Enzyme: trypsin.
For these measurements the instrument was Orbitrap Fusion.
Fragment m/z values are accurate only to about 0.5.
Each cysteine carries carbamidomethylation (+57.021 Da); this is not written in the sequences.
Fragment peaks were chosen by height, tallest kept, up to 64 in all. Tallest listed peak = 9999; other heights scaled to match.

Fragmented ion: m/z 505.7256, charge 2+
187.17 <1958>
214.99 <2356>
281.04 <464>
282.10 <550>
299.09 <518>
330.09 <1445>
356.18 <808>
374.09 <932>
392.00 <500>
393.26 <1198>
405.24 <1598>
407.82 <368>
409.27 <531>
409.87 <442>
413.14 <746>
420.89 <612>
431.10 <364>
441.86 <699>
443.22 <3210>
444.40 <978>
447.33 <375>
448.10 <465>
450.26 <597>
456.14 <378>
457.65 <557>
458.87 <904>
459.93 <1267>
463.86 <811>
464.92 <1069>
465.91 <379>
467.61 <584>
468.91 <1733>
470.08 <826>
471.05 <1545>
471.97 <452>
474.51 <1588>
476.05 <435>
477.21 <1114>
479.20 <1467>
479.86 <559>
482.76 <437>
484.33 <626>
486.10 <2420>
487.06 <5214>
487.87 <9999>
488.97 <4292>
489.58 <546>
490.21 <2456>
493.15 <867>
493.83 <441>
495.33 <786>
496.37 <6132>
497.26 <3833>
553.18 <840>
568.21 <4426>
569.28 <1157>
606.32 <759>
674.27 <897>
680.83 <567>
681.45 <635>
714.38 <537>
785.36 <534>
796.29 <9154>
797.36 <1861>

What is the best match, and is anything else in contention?
DVDLYDDR (firm)

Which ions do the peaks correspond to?
405.24 [y3], 568.21 [y4], 796.29 [y6], 214.99 [b2], 330.09 [b3], 443.22 [b4], 606.32 [b5], 187.17 [a2], 496.37 [p-18^2+], 444.40 [b4 isotope], 569.28 [y4 isotope], 797.36 [y6 isotope]

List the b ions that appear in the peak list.
b2, b3, b4 and b5.

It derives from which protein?
AAA domain (Dynein-related subfamily) (B2M23_13105, A0AAC9W379), residues 431 to 438; it is shared, with other genes numbering 2.